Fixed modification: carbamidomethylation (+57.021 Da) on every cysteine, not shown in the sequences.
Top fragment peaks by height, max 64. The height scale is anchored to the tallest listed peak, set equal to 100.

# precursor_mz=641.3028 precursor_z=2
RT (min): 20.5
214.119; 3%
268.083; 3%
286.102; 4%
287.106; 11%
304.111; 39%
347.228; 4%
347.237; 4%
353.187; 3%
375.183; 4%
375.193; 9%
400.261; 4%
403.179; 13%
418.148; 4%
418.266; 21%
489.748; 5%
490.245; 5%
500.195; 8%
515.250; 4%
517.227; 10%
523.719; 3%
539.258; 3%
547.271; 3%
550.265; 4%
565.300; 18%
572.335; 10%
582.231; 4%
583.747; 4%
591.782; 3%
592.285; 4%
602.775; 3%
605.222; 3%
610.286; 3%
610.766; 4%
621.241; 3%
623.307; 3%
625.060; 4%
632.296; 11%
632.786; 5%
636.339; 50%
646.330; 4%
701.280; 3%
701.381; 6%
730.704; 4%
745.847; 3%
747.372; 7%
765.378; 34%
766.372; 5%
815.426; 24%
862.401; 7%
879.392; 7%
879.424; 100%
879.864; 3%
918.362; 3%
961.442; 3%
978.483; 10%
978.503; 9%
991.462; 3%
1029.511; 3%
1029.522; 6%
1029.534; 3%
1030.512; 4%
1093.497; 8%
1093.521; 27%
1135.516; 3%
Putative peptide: TSDVNEAM(ox)ATVK
Estimated confidence: secure
Other contenders: none in contention
Formula: C51H88N14O22S
Precursor error: -0.6 ppm
Backbone bonds with an ion: 8 of 11
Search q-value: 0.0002
Protein's organism: Candidatus Lokiarchaeum
Residues whose order the peaks leave open: T1-S2, T10-K12
Labelled peaks: y8 = 879.42, y6 = 636.34, b3 = 304.11, y7 = 765.38, y10 = 1093.52, y8-CH4SO = 815.43, y4 = 418.27, y5 = 565.30, b4 = 403.18, prec-H2O 2+ = 632.30, b5 = 517.23, y9 = 978.48, b5-NH3 = 500.20, y7-H2O = 747.37, y8-NH3 = 862.40, y10-CH4SO = 1029.52, y7-CH4SO = 701.38, prec-NH3 2+ = 632.79, y9 2+ iso1 = 490.25, y9 2+ = 489.75, y4-H2O = 400.26, y3 = 347.23, b3-H2O = 286.10, y10 2+ = 547.27, internal-VN = 214.12, b9-NH3 = 918.36

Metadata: Sample species: Candidatus Lokiarchaeum ossiferum. The peptides come from proteins digested with trypsin. Acquisition was done on timsTOF HT.